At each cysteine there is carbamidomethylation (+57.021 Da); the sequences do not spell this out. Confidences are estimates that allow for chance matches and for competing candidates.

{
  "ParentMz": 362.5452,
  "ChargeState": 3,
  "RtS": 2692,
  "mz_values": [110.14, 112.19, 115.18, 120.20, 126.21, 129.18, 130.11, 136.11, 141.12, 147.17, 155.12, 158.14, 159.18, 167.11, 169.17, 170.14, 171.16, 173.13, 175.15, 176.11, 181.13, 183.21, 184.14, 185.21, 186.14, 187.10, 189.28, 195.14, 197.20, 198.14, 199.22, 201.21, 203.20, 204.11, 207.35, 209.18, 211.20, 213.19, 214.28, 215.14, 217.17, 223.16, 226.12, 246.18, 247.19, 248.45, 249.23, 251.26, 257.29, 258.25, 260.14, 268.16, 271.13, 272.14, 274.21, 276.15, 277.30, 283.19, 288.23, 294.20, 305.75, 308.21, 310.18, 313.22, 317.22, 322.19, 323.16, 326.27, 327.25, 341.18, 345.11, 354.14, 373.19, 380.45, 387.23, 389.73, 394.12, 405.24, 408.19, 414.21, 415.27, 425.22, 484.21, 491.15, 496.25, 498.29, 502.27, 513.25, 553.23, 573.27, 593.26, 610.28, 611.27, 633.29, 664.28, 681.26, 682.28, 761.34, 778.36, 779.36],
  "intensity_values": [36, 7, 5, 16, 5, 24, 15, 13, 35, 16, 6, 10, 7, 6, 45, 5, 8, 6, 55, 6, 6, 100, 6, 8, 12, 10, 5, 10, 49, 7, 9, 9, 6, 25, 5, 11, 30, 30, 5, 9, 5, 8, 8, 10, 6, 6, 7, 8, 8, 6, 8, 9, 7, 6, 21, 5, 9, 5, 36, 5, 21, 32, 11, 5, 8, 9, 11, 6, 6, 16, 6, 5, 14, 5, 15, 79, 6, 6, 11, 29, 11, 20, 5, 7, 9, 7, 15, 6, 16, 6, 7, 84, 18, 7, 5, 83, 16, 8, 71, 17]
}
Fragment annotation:
* 175.15 = y_1 +R
* 288.23 = y_2 +I
* 425.22 = y_3 +H
* 213.19 = y_3 2+
* 496.25 = y_4 +A
* 553.23 = y_5 +G
* 277.30 = y_5 2+
* 610.28 = y_6 +G
* 305.75 = y_6 2+
* 681.26 = y_7 +A
* 341.18 = y_7 2+
* 778.36 = y_8 +P
* 389.73 = y_8 2+
* 195.14 = b_2 +PP
* 308.21 = b_3 +L
* 405.24 = b_4 +P
* 271.13 = y_2-NH3
* 408.19 = y_3-NH3
* 761.34 = y_8-NH3
* 387.23 = b_4-H2O
* 322.19 = b_8-H2O 2+
* 167.11 = a_2
* 110.14 = imm. H
* 611.27 = y_6 M+1
* 682.28 = y_7 M+1
* 779.36 = y_8 M+1
Candidate sequences: {"PPLPAGGAHIR": "very high, 99%"}
Mods: none; Molecular formula: C49H80N16O12; Theoretical neutral mass: 1084.6142 Da; Backbone bonds with an ion: 9 of 10; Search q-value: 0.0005; Measured neutral mass: 1084.614 Da

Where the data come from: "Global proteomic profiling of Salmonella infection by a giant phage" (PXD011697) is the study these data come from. Species of origin: Salmonella phage SPN3US. Sample details: material: cells; medium: M9CA medium with glucose. The sample was digested using trypsin. Instrument | Orbitrap Fusion Lumos. Low-resolution MS/MS; allow 0.5 m/z on fragment masses.